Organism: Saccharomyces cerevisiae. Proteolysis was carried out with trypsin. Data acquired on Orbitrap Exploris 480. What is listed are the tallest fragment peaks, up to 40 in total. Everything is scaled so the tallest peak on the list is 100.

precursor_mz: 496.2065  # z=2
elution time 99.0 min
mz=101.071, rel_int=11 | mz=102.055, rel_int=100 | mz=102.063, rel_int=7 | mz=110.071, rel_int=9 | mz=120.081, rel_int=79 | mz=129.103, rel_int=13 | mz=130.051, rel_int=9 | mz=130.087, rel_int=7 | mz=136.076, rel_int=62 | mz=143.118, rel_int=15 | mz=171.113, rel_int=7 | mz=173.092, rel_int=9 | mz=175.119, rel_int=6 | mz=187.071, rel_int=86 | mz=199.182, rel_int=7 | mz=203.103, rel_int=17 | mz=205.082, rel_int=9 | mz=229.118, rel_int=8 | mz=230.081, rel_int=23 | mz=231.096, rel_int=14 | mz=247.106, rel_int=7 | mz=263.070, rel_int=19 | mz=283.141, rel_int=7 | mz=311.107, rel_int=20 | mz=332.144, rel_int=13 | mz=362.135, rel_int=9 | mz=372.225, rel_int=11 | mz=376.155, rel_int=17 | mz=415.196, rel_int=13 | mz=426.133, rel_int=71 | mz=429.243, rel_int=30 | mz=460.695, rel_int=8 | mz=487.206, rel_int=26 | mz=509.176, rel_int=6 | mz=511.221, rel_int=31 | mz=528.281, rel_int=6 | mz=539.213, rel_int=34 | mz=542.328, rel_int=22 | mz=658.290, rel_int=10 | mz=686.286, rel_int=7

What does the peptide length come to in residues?
8 residues.

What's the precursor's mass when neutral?
Result 990.398 Da; calc: (m/z − 1.00728) × 2.

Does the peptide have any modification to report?
Yes. The peptide carries the following: oxidation on M2.

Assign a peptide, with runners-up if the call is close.
* YM[Oxidation]DLFTEG, probability 95%

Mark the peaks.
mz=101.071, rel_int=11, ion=none | mz=102.055, rel_int=100, ion=immonium E | mz=102.063, rel_int=7, ion=none | mz=110.071, rel_int=9, ion=none | mz=120.081, rel_int=79, ion=immonium F | mz=129.103, rel_int=13, ion=none | mz=130.051, rel_int=9, ion=none | mz=130.087, rel_int=7, ion=none | mz=136.076, rel_int=62, ion=immonium Y | mz=143.118, rel_int=15, ion=none | mz=171.113, rel_int=7, ion=none | mz=173.092, rel_int=9, ion=none | mz=175.119, rel_int=6, ion=none | mz=187.071, rel_int=86, ion=y2-H2O | mz=199.182, rel_int=7, ion=none | mz=203.103, rel_int=17, ion=internal TE-CO | mz=205.082, rel_int=9, ion=y2 | mz=229.118, rel_int=8, ion=internal DL | mz=230.081, rel_int=23, ion=none | mz=231.096, rel_int=14, ion=internal TE | mz=247.106, rel_int=7, ion=b2-CH4SO | mz=263.070, rel_int=19, ion=internal M[Oxidation]D | mz=283.141, rel_int=7, ion=none | mz=311.107, rel_int=20, ion=b2 | mz=332.144, rel_int=13, ion=none | mz=362.135, rel_int=9, ion=b3-CH4SO | mz=372.225, rel_int=11, ion=none | mz=376.155, rel_int=17, ion=internal M[Oxidation]DL | mz=415.196, rel_int=13, ion=none | mz=426.133, rel_int=71, ion=b3 | mz=429.243, rel_int=30, ion=none | mz=460.695, rel_int=8, ion=none | mz=487.206, rel_int=26, ion=precursor-H2O++ | mz=509.176, rel_int=6, ion=none | mz=511.221, rel_int=31, ion=a4 | mz=528.281, rel_int=6, ion=none | mz=539.213, rel_int=34, ion=b4 | mz=542.328, rel_int=22, ion=none | mz=658.290, rel_int=10, ion=a5 | mz=686.286, rel_int=7, ion=b5

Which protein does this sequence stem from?
Probable 2-methylcitrate dehydratase (PDH1, Q12428), residues 509 to 516.

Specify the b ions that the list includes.
b2, b3, b4 and b5.

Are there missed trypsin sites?
The peptide contains none.

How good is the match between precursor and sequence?
Taking 496.2075 as the calculated m/z, the error equals -2.0 ppm.